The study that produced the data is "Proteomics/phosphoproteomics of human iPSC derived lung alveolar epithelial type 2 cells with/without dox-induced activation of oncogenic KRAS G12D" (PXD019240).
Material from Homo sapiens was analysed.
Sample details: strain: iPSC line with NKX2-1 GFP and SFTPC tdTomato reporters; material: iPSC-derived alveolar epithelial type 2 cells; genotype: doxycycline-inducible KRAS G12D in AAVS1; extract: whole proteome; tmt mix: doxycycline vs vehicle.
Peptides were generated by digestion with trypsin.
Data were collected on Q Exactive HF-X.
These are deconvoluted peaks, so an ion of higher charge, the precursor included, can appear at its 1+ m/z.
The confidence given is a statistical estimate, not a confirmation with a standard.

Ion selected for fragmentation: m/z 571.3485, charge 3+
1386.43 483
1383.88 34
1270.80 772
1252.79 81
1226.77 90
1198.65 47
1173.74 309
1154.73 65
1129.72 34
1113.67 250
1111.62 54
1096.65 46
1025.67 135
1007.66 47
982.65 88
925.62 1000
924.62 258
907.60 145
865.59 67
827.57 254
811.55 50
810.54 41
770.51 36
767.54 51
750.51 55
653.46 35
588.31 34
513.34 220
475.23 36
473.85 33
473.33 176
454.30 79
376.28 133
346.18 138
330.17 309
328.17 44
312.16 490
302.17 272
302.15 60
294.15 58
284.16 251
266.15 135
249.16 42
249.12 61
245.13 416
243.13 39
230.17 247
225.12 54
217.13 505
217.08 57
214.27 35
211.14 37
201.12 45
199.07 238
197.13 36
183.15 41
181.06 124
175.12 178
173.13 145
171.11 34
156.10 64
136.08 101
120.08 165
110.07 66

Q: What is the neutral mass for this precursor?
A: Mass (neutral) 1711.024 Da, computed as (m/z − 1.00728) × 3.

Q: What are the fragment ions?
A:
120.08	imm. F
175.12	y1
199.07	b2-18
217.08	b2
230.17	intact tag
302.17	a3
312.16	b3-18
328.17	PFT-18 internal
330.17	b3
346.18	PFT internal
454.30	y6-17^2
513.34	y7^2
653.46	PVVK[TMT6plex] internal
750.51	PPVVK[TMT6plex] internal
810.54	y5-17
827.57	y5
907.60	y6-17
924.62	y6
1007.66	y7-18
1025.67	y7
1154.73	y8-18

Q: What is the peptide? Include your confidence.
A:
1. [Acetyl]-SSILPFTPPVVK[TMT6plex]R (very strong, 99%)

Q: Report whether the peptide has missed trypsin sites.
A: 1 missed, following K12.

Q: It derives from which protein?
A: Mothers against decapentaplegic homolog 2 (SMAD2, Q15796), residues 2 to 14.

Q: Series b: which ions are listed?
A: b2 and b3.